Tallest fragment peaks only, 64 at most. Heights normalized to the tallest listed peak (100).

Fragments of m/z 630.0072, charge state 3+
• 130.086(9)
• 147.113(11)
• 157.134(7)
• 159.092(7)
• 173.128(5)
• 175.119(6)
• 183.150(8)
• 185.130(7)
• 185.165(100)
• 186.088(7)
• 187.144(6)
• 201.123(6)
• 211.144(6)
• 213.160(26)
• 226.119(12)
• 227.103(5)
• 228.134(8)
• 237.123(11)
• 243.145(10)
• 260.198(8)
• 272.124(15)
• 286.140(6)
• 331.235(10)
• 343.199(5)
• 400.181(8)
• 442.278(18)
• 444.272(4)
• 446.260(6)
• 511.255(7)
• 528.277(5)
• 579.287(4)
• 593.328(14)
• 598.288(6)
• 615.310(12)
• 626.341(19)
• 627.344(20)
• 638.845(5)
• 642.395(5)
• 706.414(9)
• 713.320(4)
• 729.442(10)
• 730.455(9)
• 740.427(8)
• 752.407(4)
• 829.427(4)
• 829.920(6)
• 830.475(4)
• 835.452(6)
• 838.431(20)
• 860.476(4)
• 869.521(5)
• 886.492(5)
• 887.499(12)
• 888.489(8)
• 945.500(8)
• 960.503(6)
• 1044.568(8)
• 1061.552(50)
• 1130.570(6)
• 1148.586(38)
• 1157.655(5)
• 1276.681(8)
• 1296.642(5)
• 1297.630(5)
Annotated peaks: y1 +K = 147.113; y2 +L = 260.198; y3 +A = 331.235; y4 +D = 446.260; y5 +F = 593.328; y6 +I = 706.414; y7 +E = 835.452; y9 +PE = 1061.552; y10 +S = 1148.586; y11 +K = 1276.681; y11²⁺ = 638.845; y13²⁺ +LN = 752.407; y15²⁺ +GD = 838.431; b2 +LV = 213.160; b7 = 740.427; y1-NH3 = 130.086; y10-H2O = 1130.570; y15-H2O²⁺ = 829.427; y15-NH3²⁺ = 829.920; a2 = 185.165; AL-CO internal = 157.134; AL internal = 185.130; PE internal = 227.103; LN internal = 228.134; NK internal = 243.145; VGD internal = 272.124; GDL internal = 286.140; GDLN internal = 400.181
Candidate sequences: {"LVGDLNKSPEEIFDALK": "99%"}
Modified residues: none
Theoretical neutral mass: 1886.9989 Da
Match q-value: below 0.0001
Measured neutral mass: 1887.000 Da
Stretches of unproven order: L1-V2, G3-D4, L5-N6, P9-E10
Another precursor seems to contribute: ATPLIVHLVDTSSLPLGR [z=3] - y1 = 175.119; y4 = 442.278; y6 = 642.395; y8 = 830.475; y9 = 945.500; y10 = 1044.568; y11 = 1157.655

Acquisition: The analysed material came from Arabidopsis thaliana. Experimental condition: material: seedlings; time: 8 days growth, 6 h biotin labelling; medium: liquid medium; extract: streptavidin-purified biotinylated proteins, on-bead trypsin digest. Enzyme used for proteolysis: trypsin. Note that the instrument was Q Exactive Plus.